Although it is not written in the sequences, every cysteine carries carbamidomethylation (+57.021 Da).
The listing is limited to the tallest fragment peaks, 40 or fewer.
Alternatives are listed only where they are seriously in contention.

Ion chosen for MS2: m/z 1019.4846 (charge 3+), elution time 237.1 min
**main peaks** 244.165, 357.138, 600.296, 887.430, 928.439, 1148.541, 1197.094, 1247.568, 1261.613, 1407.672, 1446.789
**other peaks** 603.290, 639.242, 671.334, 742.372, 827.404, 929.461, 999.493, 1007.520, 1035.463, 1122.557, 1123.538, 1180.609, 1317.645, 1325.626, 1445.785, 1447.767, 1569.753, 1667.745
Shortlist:
  DHRDDPWLIGYFADNELAWAAPGSDPK 0.90
Modified residues: none
Molecular formula: C139H194N36O43
Theoretical neutral mass: 3055.4100 Da
Matched intensity: 38%
Bonds covered: 10 of 26
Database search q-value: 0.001
Taxon: Pseudomonas putida
Observed mass: 3055.432 Da
Assigned peaks: 244.17 y2, 357.14 PGSD internal, 600.30 y6, 603.29 b10++, 639.24 b5, 671.33 y7, 742.37 y8, 928.44 y9, 999.49 y10, 1035.46 b8, 1148.54 b9

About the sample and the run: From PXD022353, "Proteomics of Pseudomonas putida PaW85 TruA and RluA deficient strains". The sample derives from Pseudomonas putida KT2440. Sample details: strain: PaW85 (KT2440 isogenic); material: whole cells; genotype: rluA deletion; medium: M9 glucose + casamino acids; time: mid-log phase. The digesting enzyme was trypsin. Recorded on LTQ Orbitrap XL.